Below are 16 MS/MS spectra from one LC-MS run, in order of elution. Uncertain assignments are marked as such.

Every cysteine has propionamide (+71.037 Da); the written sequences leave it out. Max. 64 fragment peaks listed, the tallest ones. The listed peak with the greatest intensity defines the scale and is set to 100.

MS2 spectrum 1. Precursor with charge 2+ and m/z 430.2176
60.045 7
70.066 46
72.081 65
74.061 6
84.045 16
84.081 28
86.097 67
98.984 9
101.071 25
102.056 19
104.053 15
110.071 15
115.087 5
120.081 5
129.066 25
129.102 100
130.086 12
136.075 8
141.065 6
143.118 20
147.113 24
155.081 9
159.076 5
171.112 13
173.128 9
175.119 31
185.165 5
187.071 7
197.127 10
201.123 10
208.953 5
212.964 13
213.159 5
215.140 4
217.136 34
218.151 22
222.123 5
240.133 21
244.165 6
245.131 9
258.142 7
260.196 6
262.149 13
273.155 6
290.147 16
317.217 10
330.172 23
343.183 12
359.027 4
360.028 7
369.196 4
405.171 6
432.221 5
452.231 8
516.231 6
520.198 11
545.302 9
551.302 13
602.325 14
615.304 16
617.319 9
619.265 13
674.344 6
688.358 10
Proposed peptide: GAEGPSSVR
How sure: tentative
Precursor neutral mass: 858.421 Da
Explained peaks:
72.081  immonium V
70.066  immonium P
175.119  y1
129.066  b2
101.071  a2
102.056  immonium E
84.045  immonium E-H2O
602.325  y6
545.302  y5
60.045  immonium S
273.155  y5 2+

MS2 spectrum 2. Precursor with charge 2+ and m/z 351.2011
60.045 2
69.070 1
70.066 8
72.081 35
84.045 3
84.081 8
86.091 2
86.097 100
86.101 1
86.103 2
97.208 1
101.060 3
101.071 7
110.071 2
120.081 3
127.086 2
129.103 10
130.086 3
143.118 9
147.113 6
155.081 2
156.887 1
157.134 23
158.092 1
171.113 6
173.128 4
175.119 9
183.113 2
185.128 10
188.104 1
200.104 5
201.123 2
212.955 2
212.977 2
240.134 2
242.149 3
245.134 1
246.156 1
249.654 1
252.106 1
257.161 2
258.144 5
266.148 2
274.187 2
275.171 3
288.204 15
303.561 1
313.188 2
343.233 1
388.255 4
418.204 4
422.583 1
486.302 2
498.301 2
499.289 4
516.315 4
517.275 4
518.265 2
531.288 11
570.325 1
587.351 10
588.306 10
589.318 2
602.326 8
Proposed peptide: unknown
Precursor neutral mass: 700.388 Da

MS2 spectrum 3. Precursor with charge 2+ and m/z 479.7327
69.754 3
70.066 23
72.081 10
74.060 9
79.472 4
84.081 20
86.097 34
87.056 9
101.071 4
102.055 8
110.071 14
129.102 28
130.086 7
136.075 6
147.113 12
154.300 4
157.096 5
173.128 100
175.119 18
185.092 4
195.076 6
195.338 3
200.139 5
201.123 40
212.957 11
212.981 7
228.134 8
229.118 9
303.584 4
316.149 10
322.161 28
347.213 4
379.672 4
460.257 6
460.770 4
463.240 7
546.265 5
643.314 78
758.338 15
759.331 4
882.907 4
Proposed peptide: no reliable match
Precursor neutral mass: 957.451 Da

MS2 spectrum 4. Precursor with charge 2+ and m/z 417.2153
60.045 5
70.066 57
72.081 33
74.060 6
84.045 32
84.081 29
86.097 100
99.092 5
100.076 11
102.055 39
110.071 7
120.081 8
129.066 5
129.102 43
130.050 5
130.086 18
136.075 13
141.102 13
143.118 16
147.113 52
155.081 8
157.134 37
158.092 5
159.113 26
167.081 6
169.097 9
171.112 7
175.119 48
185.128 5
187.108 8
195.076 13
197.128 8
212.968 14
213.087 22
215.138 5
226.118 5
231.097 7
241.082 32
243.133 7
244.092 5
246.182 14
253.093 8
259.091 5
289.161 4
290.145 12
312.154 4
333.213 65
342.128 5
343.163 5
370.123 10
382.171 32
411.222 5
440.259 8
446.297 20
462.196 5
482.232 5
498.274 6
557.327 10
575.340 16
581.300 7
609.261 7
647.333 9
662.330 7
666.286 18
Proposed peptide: EEEISVK
How sure: good
Modifications: none | Protein match: Cystathionine beta-synthase (CBS, A0A3Q1LSY7) | Protein's organism: Bos taurus | Precursor neutral mass: 832.416 Da | Order not fixed by the main ion series: none
Explained peaks:
86.097  immonium L/I
333.213  y3
147.113  y1
129.102  y1-H2O
102.055  a1
72.081  immonium V
84.045  immonium E-H2O
241.082  b2-H2O
84.081  immonium K-NH3
159.113  int(SV-CO)
446.297  y4
130.086  y1-NH3
575.340  y5
246.182  y2
370.123  b3-H2O
557.327  y5-H2O
169.097  int(SV-H2O)
187.108  int(SV)
231.097  a2
243.133  int(EI)
259.091  b2
215.138  y4-NH3 2+
60.045  immonium S

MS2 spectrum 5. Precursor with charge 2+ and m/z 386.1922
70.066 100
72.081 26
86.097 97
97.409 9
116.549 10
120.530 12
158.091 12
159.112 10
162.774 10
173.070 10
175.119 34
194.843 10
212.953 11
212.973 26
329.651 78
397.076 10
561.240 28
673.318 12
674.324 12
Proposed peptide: unidentified
Precursor neutral mass: 770.370 Da

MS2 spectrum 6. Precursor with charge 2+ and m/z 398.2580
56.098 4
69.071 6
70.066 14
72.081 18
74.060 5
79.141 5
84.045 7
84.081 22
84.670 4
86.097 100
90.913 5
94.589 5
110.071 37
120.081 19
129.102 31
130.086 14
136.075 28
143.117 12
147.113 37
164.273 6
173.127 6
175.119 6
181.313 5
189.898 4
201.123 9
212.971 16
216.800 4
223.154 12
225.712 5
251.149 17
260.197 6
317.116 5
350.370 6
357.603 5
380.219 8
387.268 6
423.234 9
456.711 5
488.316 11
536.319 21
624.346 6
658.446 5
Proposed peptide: HLTALIK
How sure: fair
Precursor neutral mass: 794.501 Da
Explained peaks:
86.097  immonium L/I
147.113  y1
110.071  immonium H
129.102  y1-H2O
84.081  immonium K-NH3
536.319  b5
251.149  b2
130.086  y1-NH3
223.154  a2
423.234  b4
260.197  y2
74.060  immonium T
658.446  y6

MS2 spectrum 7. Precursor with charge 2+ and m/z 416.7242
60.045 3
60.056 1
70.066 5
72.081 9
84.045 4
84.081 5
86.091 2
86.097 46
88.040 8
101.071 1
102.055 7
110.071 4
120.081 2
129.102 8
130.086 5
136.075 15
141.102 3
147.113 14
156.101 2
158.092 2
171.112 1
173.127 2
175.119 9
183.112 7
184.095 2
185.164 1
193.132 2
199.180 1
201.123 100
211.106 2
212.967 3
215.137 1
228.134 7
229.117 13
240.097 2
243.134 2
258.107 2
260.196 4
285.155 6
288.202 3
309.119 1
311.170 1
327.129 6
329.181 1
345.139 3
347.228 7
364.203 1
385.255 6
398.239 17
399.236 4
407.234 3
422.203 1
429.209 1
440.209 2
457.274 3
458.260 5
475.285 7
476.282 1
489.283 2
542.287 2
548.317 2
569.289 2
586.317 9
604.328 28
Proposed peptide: DIEQSIK
How sure: tentative
Not ruled out: DLEQSIK (tentative)
Precursor neutral mass: 831.434 Da
Explained peaks (first sequence):
201.123  a2
86.097  immonium L/I
604.328  y5
147.113  y1
229.117  b2
586.317  y5-H2O
129.102  y1-H2O
88.040  a1
475.285  y4
102.055  immonium E
347.228  y3
327.129  int(EQS-H2O)
130.086  y1-NH3
458.260  y4-NH3
84.081  immonium K-NH3
84.045  immonium E-H2O
260.196  y2
457.274  y4-H2O
345.139  int(EQS)
60.045  immonium S
240.097  int(EQ-H2O)
258.107  int(EQ)
243.134  int(IE)
211.106  b2-H2O
215.137  int(IE-CO)
101.071  immonium Q
311.170  int(QSI-H2O)
329.181  int(QSI)

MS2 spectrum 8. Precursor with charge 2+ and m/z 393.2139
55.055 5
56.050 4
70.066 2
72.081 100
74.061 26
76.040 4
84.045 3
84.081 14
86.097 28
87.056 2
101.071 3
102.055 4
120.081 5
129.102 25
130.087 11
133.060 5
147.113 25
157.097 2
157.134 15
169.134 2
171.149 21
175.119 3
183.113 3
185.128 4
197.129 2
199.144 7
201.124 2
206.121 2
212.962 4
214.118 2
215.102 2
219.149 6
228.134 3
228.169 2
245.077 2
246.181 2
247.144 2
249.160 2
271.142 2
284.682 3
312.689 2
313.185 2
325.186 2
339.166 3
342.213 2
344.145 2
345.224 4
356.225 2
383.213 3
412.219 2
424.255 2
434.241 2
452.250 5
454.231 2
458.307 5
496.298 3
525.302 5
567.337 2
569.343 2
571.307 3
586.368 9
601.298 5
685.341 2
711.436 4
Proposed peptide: none found
Precursor neutral mass: 784.413 Da

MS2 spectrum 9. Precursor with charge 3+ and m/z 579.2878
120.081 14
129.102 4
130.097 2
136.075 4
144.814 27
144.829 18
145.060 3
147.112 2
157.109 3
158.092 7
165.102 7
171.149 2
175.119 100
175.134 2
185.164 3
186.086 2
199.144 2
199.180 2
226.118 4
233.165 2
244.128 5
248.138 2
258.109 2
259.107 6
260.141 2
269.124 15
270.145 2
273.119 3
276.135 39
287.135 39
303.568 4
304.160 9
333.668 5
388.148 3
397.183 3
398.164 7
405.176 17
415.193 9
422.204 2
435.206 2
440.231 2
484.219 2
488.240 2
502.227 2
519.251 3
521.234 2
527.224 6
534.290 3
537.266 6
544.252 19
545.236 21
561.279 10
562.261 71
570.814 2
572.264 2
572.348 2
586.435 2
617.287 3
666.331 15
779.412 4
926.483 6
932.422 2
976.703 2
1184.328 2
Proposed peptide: no confident match
Precursor neutral mass: 1734.842 Da

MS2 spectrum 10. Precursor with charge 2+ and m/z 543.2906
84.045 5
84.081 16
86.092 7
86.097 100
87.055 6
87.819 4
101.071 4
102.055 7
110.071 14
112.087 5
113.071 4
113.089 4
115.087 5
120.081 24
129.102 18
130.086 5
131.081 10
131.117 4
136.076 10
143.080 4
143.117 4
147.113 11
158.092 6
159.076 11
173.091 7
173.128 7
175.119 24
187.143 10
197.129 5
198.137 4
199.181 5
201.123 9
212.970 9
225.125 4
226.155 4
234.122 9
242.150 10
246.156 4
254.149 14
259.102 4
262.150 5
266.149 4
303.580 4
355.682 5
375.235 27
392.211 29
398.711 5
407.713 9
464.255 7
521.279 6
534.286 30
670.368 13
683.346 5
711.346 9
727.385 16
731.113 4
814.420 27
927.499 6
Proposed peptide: no reliable match
Precursor neutral mass: 1084.567 Da

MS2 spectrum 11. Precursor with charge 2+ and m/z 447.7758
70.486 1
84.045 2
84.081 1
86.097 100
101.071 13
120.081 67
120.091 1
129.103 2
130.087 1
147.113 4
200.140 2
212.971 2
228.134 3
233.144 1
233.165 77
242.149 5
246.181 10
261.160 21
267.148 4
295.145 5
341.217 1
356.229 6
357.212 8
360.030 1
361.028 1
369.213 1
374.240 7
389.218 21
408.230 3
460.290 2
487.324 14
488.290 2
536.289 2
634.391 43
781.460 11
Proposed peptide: LFFLQVK
How sure: good
Modifications: none | Precursor neutral mass: 893.537 Da | Order not fixed by the main ion series: none
Explained peaks:
86.097  immonium L/I
233.165  a2
120.081  immonium F
634.391  y5
389.218  int(FLQ)
261.160  b2
487.324  y4
101.071  immonium Q
781.460  y6
246.181  y2
357.212  y3-NH3
374.240  y3
356.229  y3-H2O
295.145  int(FF)
242.149  int(LQ)
147.113  y1
267.148  int(FF-CO)
228.134  int(QV)
408.230  b3
488.290  int(FLQV)
129.103  y1-H2O
200.140  int(QV-CO)
536.289  int(FFLQ)
84.045  immonium Q-NH3
130.087  y1-NH3
84.081  immonium K-NH3
341.217  int(LQV)

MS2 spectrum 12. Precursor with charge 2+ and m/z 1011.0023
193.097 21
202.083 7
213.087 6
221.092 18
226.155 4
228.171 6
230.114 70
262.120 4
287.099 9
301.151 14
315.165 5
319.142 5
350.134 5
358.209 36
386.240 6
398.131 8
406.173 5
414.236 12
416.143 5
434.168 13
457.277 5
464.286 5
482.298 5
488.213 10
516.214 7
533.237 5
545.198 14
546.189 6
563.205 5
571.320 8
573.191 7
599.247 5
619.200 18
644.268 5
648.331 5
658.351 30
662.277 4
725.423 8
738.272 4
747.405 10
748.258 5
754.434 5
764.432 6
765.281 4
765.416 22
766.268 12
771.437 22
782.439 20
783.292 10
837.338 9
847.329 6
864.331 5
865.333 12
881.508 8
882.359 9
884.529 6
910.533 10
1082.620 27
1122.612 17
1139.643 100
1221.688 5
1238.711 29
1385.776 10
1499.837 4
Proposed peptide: no confident match
Precursor neutral mass: 2019.990 Da

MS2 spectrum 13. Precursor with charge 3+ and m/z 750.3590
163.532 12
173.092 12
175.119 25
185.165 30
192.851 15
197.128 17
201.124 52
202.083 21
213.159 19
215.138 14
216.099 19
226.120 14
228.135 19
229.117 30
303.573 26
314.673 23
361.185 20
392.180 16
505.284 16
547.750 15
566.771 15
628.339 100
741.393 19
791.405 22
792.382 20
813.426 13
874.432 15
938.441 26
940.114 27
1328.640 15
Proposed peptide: unidentified
Precursor neutral mass: 2248.055 Da

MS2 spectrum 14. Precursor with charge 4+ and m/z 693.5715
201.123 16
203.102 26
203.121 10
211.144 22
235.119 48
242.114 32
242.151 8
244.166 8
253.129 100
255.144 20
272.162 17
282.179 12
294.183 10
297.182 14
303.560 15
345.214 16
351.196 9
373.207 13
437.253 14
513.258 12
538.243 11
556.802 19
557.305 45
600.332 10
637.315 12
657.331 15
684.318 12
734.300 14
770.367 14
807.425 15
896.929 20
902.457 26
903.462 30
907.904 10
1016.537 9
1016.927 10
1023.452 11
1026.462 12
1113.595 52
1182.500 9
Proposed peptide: not identified
Precursor neutral mass: 2770.257 Da

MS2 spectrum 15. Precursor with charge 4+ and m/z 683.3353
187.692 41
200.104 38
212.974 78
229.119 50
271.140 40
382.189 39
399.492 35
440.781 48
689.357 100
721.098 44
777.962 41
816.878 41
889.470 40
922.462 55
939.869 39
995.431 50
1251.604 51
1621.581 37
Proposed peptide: no peptide assigned
Precursor neutral mass: 2729.312 Da

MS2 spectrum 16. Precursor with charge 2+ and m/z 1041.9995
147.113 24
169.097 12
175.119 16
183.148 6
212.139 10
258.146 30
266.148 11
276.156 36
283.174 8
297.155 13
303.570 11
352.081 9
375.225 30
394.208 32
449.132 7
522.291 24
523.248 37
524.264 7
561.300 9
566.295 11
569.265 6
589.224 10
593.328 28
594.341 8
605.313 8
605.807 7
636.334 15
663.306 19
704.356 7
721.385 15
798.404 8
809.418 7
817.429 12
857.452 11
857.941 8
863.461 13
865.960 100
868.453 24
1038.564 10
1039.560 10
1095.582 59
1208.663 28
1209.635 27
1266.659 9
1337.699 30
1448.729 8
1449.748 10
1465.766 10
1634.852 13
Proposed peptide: no peptide assigned
Precursor neutral mass: 2081.984 Da

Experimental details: The sample derives from Bos taurus. Experimental condition: strain: German Holstein; material: kidney cortex and medulla; medium: total mixed ration, 15% crude protein. Proteins were cut into peptides with trypsin. Instrument used: Q Exactive HF.